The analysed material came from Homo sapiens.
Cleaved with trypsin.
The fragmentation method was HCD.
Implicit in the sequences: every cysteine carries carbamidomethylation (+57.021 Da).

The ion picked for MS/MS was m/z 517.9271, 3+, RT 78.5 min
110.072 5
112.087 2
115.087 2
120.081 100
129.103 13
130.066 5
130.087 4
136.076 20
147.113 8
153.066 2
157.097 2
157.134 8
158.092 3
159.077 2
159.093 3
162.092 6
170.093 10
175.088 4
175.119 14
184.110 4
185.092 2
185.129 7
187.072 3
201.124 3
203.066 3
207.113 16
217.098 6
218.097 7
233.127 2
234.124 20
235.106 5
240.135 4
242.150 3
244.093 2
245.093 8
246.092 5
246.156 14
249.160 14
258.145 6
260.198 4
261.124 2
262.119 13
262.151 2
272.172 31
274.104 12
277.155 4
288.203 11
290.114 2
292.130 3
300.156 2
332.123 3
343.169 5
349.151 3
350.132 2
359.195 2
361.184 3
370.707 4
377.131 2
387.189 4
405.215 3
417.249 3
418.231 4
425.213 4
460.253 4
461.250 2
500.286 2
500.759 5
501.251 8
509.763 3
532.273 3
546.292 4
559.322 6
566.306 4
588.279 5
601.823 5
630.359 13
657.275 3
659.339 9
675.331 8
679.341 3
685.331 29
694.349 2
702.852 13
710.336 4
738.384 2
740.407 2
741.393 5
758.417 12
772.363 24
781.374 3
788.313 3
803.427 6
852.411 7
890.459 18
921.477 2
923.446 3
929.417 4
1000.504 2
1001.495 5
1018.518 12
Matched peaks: R-NH3 immonium at 112.087, F immonium at 120.081, y1-NH3+ at 158.092, y1+ at 175.119, a2+ at 207.113, b2-H2O+ at 217.098, b2+ at 235.106, internal-SDA at 274.104, y2+ at 288.203, internal-DAI at 300.156, b3-H2O+ at 332.123, b3+ at 350.132, internal-KEE at 387.189, y3+ at 417.249, y8-H2O++ at 500.759, y8-NH3++ at 501.251, y8++ at 509.763, y4+ at 546.292, y9++ at 566.306, y10++ at 601.823, y11++ at 659.339, y5+ at 675.331, y12++ at 702.852, y6+ at 803.427, y7+ at 890.459, y8-H2O+ at 1000.504, y8-NH3+ at 1001.495, y8+ at 1018.518
Best match: FSDAIQSKEEEIR
Assignment confidence: firm, 99%
Modified residues: none
Intensity explained: 40%
Species: Homo sapiens
Precursor neutral mass: 1550.759 Da
Order not fixed by the main ion series: none